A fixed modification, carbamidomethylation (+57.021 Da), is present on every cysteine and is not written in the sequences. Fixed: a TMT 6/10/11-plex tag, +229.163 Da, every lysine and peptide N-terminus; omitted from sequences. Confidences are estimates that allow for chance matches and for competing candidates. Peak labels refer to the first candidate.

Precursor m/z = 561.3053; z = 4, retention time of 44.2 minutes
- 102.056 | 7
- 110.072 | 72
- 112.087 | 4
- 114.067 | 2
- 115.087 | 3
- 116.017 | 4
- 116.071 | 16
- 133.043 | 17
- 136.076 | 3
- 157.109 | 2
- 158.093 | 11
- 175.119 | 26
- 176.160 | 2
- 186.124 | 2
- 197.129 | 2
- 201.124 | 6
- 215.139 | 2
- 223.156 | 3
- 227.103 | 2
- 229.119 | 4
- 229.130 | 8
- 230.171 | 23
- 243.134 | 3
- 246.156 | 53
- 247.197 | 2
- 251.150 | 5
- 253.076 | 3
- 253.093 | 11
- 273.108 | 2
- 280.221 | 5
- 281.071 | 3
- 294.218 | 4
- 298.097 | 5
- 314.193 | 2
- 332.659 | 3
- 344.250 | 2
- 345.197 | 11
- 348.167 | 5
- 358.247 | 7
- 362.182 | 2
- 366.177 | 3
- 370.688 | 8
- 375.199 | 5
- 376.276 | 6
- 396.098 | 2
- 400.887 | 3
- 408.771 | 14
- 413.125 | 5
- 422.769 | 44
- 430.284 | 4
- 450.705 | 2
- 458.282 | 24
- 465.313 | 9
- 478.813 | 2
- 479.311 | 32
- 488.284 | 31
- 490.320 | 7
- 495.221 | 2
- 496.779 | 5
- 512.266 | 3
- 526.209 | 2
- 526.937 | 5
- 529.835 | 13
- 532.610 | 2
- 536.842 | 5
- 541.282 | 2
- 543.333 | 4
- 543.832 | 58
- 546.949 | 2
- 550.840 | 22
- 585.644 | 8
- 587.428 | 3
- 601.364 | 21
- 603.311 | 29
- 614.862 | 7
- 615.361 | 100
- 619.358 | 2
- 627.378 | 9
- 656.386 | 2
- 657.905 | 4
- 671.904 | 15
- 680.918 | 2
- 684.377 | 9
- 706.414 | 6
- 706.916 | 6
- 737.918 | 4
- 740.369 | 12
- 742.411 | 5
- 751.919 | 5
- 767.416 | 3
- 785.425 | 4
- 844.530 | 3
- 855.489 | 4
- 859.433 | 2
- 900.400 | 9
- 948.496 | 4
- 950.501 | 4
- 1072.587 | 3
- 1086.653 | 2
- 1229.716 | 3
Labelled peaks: imm E at 102.056; imm H at 110.072; imm R-NH3 at 112.087; imm C(cam) at 133.043; y1-H2O+ at 157.109; y1-NH3+ at 158.093; y1+ at 175.119; internal DL-CO at 201.124; internal EL-CO at 215.139; internal DL at 229.119; y2-NH3+ at 229.130; tag ion at 230.171; internal EL at 243.134; y2+ at 246.156; internal HD at 253.093; internal EE(me) at 273.108; b1++ at 294.218; internal CH at 298.097; b2++ at 358.247; internal HDL at 366.177; y6++ at 370.688; y3+ at 375.199; internal CHD at 413.125; b3++ at 422.769; y7++ at 450.705; b4++ at 479.311; y4+ at 488.284; internal HDLE at 495.221; internal ICHD at 526.209; b5++ at 543.832; b10+++ at 585.644; b1+ at 587.428; y5+ at 603.311; b6++ at 615.361; b7++ at 671.904; y6+ at 740.369; b8++ at 751.919; b3+ at 844.530; y7+ at 900.400; b5+ at 1086.653; b6+ at 1229.716
Possible peptides: {"KQELEE(me)ICHDLEAR": "80%", "KQELE(me)EICHDLEAR": "10%"}
Protein: Myosin-9 (Myh9, Q8VDD5)
Location: 910-923

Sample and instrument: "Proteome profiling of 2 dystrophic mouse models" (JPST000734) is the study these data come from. Sample origin: Mus musculus. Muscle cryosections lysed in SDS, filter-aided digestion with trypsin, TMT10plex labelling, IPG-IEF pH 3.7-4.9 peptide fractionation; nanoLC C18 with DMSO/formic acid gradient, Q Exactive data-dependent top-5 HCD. The digest was prepared with trypsin. The fragmentation method was HCD, and the measurements were made on Q Exactive.